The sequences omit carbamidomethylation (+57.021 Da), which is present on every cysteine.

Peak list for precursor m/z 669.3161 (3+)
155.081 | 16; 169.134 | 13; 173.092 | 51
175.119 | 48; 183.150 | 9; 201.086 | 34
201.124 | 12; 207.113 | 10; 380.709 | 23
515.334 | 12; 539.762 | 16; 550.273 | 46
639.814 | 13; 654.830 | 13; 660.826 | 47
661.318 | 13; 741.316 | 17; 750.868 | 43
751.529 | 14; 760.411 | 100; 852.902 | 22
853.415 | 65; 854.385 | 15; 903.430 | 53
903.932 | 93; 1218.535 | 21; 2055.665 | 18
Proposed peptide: AETGFGYIEQGAPLGNGFR and a sodium ion in place of a proton (+21.982 Da), position not fixed by the fragments
Estimated confidence: 40%
Alternatives: n/a
Precursor neutral mass: 2004.926 Da
Ions assigned: a2 173.092; y1 175.119; b2 201.086; y7^2+ 380.709; y5 550.273; y14^2+ 750.868; y7 760.411; y16^2+ 852.902; y17^2+ 903.430; y17^2+ iso1 903.932

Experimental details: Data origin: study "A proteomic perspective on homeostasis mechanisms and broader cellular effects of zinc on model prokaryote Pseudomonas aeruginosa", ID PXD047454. This sample is of Pseudomonas aeruginosa PAO1 origin. Experimental condition: material: cells; medium: M9 minimal medium; time: 16 h (mid-log phase). Digestion was done with trypsin. Mass spectrometer: Q Exactive.